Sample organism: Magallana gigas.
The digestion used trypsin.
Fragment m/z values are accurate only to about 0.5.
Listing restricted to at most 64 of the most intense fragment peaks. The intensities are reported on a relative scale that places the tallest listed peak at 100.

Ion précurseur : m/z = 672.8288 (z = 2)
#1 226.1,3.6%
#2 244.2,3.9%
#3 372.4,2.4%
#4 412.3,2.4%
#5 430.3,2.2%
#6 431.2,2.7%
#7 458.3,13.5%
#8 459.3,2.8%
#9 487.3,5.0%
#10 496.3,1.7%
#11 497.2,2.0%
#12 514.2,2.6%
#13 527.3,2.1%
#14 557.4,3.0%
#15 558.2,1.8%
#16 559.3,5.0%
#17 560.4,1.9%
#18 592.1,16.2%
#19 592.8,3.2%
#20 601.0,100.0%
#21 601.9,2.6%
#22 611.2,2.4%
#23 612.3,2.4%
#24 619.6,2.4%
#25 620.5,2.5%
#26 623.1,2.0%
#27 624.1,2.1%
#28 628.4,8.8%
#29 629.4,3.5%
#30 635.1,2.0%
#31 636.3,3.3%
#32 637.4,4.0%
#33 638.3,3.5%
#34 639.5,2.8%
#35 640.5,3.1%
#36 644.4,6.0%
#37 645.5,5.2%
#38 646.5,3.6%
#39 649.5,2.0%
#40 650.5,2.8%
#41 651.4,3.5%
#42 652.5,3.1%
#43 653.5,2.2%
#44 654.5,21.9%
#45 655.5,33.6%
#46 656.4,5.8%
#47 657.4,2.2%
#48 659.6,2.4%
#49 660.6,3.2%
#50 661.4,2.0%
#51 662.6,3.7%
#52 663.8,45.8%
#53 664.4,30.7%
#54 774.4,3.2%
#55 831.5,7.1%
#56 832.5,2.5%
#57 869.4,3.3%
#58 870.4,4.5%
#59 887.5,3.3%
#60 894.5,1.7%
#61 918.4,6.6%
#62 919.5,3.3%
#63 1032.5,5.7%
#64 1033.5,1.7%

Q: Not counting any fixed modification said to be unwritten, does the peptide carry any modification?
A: The answer is no.

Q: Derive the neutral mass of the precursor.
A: The m/z less the proton mass (1.00728), all multiplied by 2, is 1343.643 Da.

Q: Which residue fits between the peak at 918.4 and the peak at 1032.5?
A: Gap of 114.1 observed, consistent with residue mass 114.0 for asparagine (N).

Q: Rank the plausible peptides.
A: GSPANSGTNTPVSR (99%)

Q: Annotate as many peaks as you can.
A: y_4 at 458.3, y_5 at 559.3, y_7 at 774.4, y_8 at 831.5, y_9 at 918.4, y_10 at 1032.5, y_12++ at 601.0, b_6 at 514.2, b_10 at 887.5, y_2-H2O at 244.2, b_6-NH3 at 497.2, b_10-H2O at 869.4, b_10-NH3 at 870.4, y_12-H2O++ or y_12-NH3++ at 592.1, parent-H2O++ at 663.8, y_4 iso1 at 459.3, y_5 iso1 at 560.4, y_8 iso1 at 832.5, y_9 iso1 at 919.5, y_10 iso1 at 1033.5

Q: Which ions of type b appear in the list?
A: b6 and b10.

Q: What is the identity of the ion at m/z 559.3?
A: m/z 559.3 is y_5: the last 5 residues (TPVSR), charge 1+.

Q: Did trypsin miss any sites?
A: None.